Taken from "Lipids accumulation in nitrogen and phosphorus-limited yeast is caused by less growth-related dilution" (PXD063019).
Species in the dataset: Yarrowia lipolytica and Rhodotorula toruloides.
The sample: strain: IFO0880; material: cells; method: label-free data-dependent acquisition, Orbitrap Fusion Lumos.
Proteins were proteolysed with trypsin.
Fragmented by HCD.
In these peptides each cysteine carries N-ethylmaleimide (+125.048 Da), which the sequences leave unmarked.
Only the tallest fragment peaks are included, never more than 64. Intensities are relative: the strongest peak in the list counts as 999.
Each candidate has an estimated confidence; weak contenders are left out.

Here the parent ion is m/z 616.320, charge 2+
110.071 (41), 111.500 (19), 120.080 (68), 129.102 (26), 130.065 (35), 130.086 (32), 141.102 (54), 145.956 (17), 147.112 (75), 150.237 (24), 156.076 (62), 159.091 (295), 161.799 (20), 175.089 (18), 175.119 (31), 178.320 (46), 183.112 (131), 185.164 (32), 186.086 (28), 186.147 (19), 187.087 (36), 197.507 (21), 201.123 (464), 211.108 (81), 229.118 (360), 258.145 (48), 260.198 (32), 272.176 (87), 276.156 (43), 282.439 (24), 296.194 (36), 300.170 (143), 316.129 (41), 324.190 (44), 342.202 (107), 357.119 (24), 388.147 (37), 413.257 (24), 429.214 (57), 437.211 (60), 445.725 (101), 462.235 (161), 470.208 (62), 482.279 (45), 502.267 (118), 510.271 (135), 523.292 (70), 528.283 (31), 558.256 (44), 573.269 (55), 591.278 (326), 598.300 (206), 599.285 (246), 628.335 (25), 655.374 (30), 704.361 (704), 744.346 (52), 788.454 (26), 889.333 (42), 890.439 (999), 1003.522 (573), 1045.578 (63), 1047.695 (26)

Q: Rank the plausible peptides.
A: EVIWLEWEK
ID confidence: almost certain, 99%
Alternatives: -

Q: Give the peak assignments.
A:
ion	m/z
y1	147.112
y2	276.156
y3	462.235
y4	591.278
y5	704.361
y6	890.439
y6^2	445.725
y7	1003.522
y7^2	502.267
b2	229.118
b3	342.202
b4	528.283
y1-H2O	129.102
y1-NH3	130.086
y2-H2O	258.145
y4-H2O	573.269
y6-NH3^2	437.211
b2-H2O	211.108
b3-H2O	324.190
b4-H2O	510.271
a2	201.123
int IW-CO	272.176
int IW	300.170
int EW	316.129
int IWL	413.257
int WLE	429.214
int LEWE	558.256
immonium W	159.091

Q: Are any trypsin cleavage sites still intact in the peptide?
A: The peptide contains none.

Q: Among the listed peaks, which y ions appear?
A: y1, y2, y3, y4, y5, y6 and y7.

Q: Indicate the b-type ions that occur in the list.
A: b2, b3 and b4.

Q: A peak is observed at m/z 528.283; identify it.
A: mz=528.283; ion=b4; description=the first 4 residues (EVIW), charge 1+